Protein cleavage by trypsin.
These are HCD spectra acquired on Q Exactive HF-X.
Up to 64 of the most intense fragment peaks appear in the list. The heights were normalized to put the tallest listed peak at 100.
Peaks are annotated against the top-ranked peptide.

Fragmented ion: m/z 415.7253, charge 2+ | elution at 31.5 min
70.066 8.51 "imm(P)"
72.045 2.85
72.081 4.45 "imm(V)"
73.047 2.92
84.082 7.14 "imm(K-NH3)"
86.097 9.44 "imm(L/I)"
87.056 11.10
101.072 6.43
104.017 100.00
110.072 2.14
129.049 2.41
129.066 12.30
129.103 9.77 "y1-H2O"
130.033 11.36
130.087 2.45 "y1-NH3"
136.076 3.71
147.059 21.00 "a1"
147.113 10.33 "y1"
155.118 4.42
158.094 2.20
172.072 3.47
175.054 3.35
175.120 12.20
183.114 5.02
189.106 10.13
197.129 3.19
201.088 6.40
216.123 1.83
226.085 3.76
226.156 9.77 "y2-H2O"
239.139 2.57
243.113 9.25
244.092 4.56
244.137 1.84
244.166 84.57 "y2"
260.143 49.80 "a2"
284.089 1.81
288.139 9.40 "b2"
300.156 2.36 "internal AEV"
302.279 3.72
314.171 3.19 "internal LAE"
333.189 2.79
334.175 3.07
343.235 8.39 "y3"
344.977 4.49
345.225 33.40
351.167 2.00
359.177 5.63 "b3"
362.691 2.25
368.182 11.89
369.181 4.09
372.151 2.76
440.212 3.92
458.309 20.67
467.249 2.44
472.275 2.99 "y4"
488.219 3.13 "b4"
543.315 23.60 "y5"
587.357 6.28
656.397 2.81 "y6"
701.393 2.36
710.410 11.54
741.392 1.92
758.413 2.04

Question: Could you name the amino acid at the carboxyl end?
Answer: That is lysine (K).

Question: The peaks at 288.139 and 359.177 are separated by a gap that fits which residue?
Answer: The residue mass of alanine (A) is 71.037, which matches the gap of 71.038.

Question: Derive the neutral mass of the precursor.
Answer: First m/z − 1.00728, then × 2: 829.436 Da.

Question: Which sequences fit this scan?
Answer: C[Propionamide]LAEVPK
How sure: 90%

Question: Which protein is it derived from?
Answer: 40S ribosomal protein S25 (Esi_0090_0028, D8LTW6), residues 51 to 57.

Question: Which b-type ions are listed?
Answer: b2, b3 and b4.

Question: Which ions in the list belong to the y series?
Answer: y1, y2, y3, y4, y5 and y6.